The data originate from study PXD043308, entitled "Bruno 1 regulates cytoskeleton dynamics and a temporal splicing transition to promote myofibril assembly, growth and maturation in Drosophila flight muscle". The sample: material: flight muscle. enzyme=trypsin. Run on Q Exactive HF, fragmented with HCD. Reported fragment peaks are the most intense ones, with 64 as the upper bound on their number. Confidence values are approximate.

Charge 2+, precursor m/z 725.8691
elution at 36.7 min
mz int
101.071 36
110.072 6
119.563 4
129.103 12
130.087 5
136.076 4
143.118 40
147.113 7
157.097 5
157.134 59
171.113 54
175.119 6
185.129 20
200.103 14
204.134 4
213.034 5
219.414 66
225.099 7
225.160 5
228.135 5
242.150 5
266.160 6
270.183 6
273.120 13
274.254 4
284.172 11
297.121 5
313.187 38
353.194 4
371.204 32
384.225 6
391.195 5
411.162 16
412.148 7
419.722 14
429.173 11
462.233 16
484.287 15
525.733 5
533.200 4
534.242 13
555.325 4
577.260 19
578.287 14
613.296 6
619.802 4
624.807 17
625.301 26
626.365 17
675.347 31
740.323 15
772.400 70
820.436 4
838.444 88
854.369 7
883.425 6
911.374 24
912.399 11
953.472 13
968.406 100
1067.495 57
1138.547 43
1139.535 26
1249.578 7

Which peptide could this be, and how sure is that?
- AIQANDPDAAISHK (confident)

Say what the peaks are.
- immonium Q, 101.071
- immonium H, 110.072
- y1-H2O, 129.103
- y1-NH3, 130.087
- y1, 147.113
- a2, 157.134
- b2, 185.129
- internal QA, 200.103
- internal SH, 225.099
- internal IQ, 242.150
- y2-H2O, 266.160
- y2, 284.172
- b3, 313.187
- y3-H2O, 353.194
- y3, 371.204
- b4, 384.225
- y8++, 419.722
- internal QAND, 429.173
- y4, 484.287
- y5, 555.325
- b6, 613.296
- y12-H2O++, 624.807
- y12-NH3++, 625.301
- y6, 626.365
- y8-H2O, 820.436
- y8, 838.444
- y9, 953.472
- y11, 1138.547
- y12-NH3, 1249.578

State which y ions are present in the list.
y1, y2, y3, y4, y5, y6, y8, y9 and y11.

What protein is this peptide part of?
Leucine-rich PPR motif-containing protein, mitochondrial (bsf, Q9VJ86), residues 1078 to 1091.

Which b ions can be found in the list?
b2, b3, b4 and b6.